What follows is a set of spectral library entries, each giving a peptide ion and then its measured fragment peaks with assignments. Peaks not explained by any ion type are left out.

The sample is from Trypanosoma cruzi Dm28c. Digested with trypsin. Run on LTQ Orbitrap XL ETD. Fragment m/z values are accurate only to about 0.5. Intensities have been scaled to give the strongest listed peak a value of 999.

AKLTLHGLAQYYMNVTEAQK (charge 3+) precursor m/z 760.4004
517.5|79 = b10(2+)
576.3|441 = y5
577.4|141 = y5 isotope
599.0|307 = b11(2+)
664.5|142 = b6
665.5|77 = b6 isotope
671.5|130 = b12-H2O(2+)
675.5|187 = y6
676.5|90 = y6 isotope
680.5|480 = b12(2+)
723.1|999 = y12(2+)
789.4|495 = y7
790.4|203 = y7 isotope
803.1|176 = b14(2+)
834.6|158 = b8
835.6|88 = b8 isotope
852.7|336 = b15(2+)
877.0|107 = y15(2+)
903.2|968 = b16(2+)
905.5|130 = b9
920.5|562 = y8
921.4|209 = y8 isotope
967.8|120 = b17(2+)
1003.2|75 = b18(2+)
1040.8|221 = y18(2+)
1083.5|306 = y9
1084.6|166 = y9 isotope
1246.6|130 = y10
1247.8|72 = y10 isotope
Match probability: 99%

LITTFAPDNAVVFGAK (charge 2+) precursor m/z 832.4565
403.2|31 = y8(2+)
422.2|36 = y4
521.2|47 = y5
548.4|21 = a5
558.3|64 = b5-H2O
559.4|22 = b5-H2O isotope
576.3|53 = b5
619.3|41 = a6
620.3|25 = y6
629.4|107 = b6-H2O
630.4|37 = b6-H2O isotope
647.3|95 = b6
648.4|41 = b6 isotope
719.5|71 = y14(2+)
805.3|28 = y8
1017.4|999 = y10
1018.5|619 = y10 isotope
1088.5|556 = y11
1089.5|319 = y11 isotope
1235.5|85 = y12
1236.6|63 = y12 isotope
1336.6|34 = y13
1337.8|26 = y13 isotope
Match probability: 99%